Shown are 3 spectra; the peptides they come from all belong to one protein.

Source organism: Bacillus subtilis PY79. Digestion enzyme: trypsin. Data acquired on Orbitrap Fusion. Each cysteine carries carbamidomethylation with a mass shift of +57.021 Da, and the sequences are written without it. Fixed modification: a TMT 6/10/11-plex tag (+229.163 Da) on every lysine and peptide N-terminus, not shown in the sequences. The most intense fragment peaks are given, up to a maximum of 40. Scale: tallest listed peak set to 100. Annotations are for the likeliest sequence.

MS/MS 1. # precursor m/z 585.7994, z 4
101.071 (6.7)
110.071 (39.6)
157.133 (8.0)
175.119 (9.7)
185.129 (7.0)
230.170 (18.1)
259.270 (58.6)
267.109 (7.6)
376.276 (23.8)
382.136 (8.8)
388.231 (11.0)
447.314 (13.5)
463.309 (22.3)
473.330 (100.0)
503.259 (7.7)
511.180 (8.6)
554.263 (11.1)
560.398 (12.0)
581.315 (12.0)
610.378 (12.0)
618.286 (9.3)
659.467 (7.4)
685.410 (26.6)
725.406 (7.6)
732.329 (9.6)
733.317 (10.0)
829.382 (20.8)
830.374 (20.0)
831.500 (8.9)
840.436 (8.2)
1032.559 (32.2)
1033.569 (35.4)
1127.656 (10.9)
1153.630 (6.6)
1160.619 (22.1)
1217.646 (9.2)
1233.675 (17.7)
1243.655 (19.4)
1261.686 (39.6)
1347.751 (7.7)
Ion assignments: {"101.071": "immonium Q", "110.071": "immonium H", "175.119": "y1", "230.170": "whole tag", "388.231": "y3", "503.259": "y4", "618.286": "y5", "732.329": "y6", "829.382": "y7", "1261.686": "b7"}
Best match: EKNSDQTIHPNDDVNR
ID confidence: 90%
Close rivals: none

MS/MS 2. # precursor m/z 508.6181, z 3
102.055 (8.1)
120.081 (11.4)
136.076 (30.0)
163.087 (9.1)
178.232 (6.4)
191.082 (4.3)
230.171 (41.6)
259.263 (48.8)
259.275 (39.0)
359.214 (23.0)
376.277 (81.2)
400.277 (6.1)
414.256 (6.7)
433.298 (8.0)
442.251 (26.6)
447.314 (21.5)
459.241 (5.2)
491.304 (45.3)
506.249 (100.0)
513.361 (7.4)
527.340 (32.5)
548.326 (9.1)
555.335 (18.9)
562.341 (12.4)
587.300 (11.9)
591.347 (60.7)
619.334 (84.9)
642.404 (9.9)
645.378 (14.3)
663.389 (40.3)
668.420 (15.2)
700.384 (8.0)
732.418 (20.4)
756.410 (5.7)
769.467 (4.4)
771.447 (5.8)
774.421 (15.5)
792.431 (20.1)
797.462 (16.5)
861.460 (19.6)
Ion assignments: {"102.055": "immonium E", "230.171": "whole tag", "359.214": "b1", "376.277": "y1", "442.251": "b2-CH4SO", "491.304": "y2", "506.249": "b2", "555.335": "b3-CH4SO", "619.334": "b3", "645.378": "y4-H2O", "663.389": "y4", "668.420": "b4-CH4SO", "732.418": "b4", "774.421": "y5-H2O", "792.431": "y5", "797.462": "b5-CH4SO", "861.460": "b5"}
Best match: EM[Oxidation]ILEATDK
ID confidence: 98%
Close rivals: none

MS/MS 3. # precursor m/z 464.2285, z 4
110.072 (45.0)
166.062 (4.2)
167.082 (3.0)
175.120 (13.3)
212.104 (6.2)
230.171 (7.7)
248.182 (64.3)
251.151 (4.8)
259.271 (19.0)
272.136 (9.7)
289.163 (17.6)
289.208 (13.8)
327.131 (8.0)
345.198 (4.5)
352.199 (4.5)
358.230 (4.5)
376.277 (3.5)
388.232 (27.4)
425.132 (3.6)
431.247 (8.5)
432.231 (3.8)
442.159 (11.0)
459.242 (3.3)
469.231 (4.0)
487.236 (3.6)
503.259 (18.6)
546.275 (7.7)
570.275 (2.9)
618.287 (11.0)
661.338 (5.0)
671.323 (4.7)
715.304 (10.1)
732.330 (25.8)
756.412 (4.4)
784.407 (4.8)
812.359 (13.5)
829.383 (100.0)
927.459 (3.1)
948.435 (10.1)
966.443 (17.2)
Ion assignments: {"110.072": "immonium H", "175.120": "y1", "212.104": "internal PN", "230.171": "whole tag", "251.151": "internal IH", "272.136": "y2-NH3", "289.163": "y2", "327.131": "internal PND", "352.199": "internal TIH", "388.232": "y3", "431.247": "b2", "442.159": "internal PNDD", "503.259": "y4", "546.275": "b3", "618.287": "y5", "715.304": "y6-NH3", "732.330": "y6", "812.359": "y7-NH3", "829.383": "y7", "927.459": "p++", "948.435": "y8-H2O", "966.443": "y8"}
Best match: NSDQTIHPNDDVNR
ID confidence: 99%
Close rivals: none

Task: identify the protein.
Fumarate hydratase class II (fumC, P07343).

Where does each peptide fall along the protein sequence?
EKNSDQTIHPNDDVNR (119-134), NSDQTIHPNDDVNR (121-134), EMILEATDK (211-219).

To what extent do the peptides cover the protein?
Residue count: 25 covered of 462 total (5%).